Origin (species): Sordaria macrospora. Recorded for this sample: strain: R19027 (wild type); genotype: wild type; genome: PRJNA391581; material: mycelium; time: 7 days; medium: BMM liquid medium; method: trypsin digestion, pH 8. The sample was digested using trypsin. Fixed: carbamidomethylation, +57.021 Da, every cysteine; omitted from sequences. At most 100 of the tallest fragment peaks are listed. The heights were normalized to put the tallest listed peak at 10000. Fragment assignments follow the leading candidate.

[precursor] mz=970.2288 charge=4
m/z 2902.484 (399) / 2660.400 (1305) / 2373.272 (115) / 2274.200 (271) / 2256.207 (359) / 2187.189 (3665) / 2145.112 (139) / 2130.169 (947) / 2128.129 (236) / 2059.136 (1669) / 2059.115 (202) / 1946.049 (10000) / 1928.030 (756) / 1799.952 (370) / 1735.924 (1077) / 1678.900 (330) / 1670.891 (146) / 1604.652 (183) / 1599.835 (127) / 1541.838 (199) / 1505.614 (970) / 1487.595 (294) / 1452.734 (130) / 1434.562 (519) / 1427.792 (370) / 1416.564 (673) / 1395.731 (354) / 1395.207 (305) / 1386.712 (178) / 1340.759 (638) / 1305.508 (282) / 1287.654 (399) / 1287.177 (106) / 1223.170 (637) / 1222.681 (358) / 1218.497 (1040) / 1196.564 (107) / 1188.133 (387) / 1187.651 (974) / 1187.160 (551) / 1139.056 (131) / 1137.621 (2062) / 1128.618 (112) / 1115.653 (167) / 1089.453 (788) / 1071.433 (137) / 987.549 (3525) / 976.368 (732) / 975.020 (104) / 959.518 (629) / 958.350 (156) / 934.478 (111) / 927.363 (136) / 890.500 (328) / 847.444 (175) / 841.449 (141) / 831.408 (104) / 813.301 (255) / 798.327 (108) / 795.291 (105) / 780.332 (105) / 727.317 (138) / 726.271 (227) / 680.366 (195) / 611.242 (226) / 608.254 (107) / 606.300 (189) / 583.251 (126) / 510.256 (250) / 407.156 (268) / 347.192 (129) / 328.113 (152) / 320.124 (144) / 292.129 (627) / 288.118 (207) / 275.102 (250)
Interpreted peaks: y3 +AEK = 347.19; y4 +Y = 510.26; y6 +GL = 680.37; y8 +PL = 890.50; y9 +P = 987.55; y10 +K = 1115.65; y12 +PQ = 1340.76; y13 +S = 1427.79; y14 +N = 1541.84; y15 +H = 1678.90; y16 +G = 1735.92; y18 +PI = 1946.05; y19 +L = 2059.14; y20 +A = 2130.17; y21 +G = 2187.19; y22 +S = 2274.20; y22²⁺ = 1137.62; y23 +V = 2373.27; y23²⁺ = 1187.16; y24²⁺ +A = 1222.68; y25²⁺ +E = 1287.18; y26 +S = 2660.40; y27²⁺ +E = 1395.21; y28 +L = 2902.48; b2 +YQ = 292.13; b3 +N[Deamidated] = 407.16; b5 +GF = 611.24; b6 +D = 726.27; b7 +S = 813.30; b8 +Y = 976.37; b9 +L = 1089.45; b10 +E = 1218.50; b11 +S = 1305.51; b12 +E = 1434.56; b13 +A = 1505.61; b14 +V = 1604.65; y18-H2O = 1928.03; y22-H2O = 2256.21; y22-H2O²⁺ = 1128.62; y27-NH3²⁺ = 1386.71; b2-NH3 = 275.10; b7-H2O = 795.29; b8-H2O = 958.35; b9-H2O = 1071.43; b12-H2O = 1416.56; b13-H2O = 1487.60; a5 = 583.25; internal SEA = 288.12; internal N[Deamidated]GF = 320.12; internal PIGHNS = 606.30
Candidate peptides:
- YQN[Deamidated]GFDSYLESEAVSGALPIGHNSPQKPPLGLYAEK [confident, 98%]
Formula: C175H261N43O57 | Calculated mass: 3876.8846 Da | Precursor error: +0.4 ppm | Explained intensity: 86% | Bonds covered: 27 of 35 | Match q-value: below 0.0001 | From protein: homogentisate 1,2-dioxygenase (SMACR_00712, A0A8S8ZWT7) | Residues: 14-49 | Residues whose order the peaks leave open: Y1-Q2, G4-F5, P19-I20, P25-Q26, P29-L30, G31-L32, A34-K36